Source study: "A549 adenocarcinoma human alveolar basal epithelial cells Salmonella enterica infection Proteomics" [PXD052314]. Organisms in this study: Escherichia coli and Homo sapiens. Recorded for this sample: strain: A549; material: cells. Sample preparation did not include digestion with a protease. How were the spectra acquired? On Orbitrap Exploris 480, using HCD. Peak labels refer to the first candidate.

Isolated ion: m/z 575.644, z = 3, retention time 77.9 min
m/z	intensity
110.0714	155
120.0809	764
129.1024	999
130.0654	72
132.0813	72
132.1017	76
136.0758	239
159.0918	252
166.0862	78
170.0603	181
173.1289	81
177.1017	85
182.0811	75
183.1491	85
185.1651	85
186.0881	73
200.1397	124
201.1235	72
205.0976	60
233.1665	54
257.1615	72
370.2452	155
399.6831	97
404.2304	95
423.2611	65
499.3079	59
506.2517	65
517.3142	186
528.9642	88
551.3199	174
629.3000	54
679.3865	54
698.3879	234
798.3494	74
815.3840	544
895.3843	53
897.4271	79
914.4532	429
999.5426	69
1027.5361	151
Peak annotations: {"y1": 182.0811, "y3": 423.2611, "y5": 551.3199, "y6": 698.3879, "b3": 506.2517, "b6": 815.3840, "b7": 914.4532, "b8": 1027.5361, "y12-H2O^2": 679.3865, "b6-NH3^2": 399.6831, "b7-NH3": 897.4271, "a8": 999.5426, "internal FG-CO": 177.1017, "internal AK": 200.1397, "internal FG": 205.0976, "internal GAK": 257.1615, "internal GAKL": 370.2452, "internal FGAK": 404.2304, "Imm-F": 120.0809, "Imm-Y": 136.0758, "Imm-W": 159.0918}
Suggested sequence: WYRPPDVLFGAKLY - 0.99
Mods: none | Chemical formula: C86H121N19O19 | Calculated mass: 1723.9086 Da | Share of listed intensity explained: 60% | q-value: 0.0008 | Neutral mass: 1723.910 Da